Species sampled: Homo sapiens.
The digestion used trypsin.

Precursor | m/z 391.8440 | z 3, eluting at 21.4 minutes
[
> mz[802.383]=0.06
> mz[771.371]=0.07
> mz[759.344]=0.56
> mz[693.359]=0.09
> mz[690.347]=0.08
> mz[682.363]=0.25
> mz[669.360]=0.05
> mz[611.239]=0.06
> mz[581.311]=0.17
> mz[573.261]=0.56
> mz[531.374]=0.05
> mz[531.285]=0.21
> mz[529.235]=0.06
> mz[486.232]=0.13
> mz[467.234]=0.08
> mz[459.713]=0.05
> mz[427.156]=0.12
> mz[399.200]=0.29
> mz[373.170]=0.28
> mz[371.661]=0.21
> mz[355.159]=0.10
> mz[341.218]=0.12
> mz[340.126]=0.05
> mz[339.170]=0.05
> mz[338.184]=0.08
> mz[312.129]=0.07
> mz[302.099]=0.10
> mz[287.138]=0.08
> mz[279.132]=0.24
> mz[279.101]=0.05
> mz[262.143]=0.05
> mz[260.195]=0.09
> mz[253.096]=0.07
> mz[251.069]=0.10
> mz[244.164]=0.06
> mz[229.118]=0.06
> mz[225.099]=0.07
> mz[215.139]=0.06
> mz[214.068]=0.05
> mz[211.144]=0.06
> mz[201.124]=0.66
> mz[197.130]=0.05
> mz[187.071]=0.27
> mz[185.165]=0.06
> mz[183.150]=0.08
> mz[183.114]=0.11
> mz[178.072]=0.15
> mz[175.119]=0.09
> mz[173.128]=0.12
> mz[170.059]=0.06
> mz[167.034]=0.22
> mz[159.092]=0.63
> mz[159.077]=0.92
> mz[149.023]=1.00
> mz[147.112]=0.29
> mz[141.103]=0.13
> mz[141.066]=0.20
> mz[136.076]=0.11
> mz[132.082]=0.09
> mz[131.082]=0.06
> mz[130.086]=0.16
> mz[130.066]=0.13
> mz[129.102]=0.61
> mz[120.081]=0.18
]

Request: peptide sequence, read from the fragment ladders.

Precursor at m/z 391.8440 and 3+, hence neutral mass 1172.510 Da.

y ladder as read from the C-terminus, with water plus a proton (19.018) as the base:
y1 147.112: +128.094 = K
y2 262.143: +115.031 = D
y3 399.200: +137.057 = H
y4 486.232: +87.032 = S
y5 573.261: +87.029 = S
y6 759.344: +186.083 = W
Intact peptide (MH+) less the final y ion: 414.17 = a gap of unknown composition

The b series goes from the N-terminus, and its starting value is a proton (1.007):
b? 187.071: +186.064 = a gap, perhaps W, or A + D, or E + G
b? 302.099: +115.028 = D

Given the precursor mass, the b ion at 302.099 and the y ion at 759.344 break bonds that are 113.08 apart: L/I

These steps get as far as [gap 186.064]DLWSSHDK, leaving the gaps open. L stands for leucine or isoleucine, which have the same mass.

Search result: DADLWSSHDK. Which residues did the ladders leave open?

The gap of 186.064 is DA, calculated 186.064.
Its calculated mass is 1172.510 Da, and the precursor gives 1172.510.

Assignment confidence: 0.99
Peak labels: 129.102 is y1-H2O+; 130.086 is y1-NH3+; 147.112 is y1+; 159.077 is a2+; 159.092 is imm W; 187.071 is b2+; 262.143 is y2+; 287.138 is y5++; 302.099 is b3+; 312.129 is internal-SSH; 340.126 is internal-SHD; 371.661 is y6-NH3++; 399.200 is y3+; 427.156 is internal-SSHD; 486.232 is y4+; 573.261 is y5+; 759.344 is y6+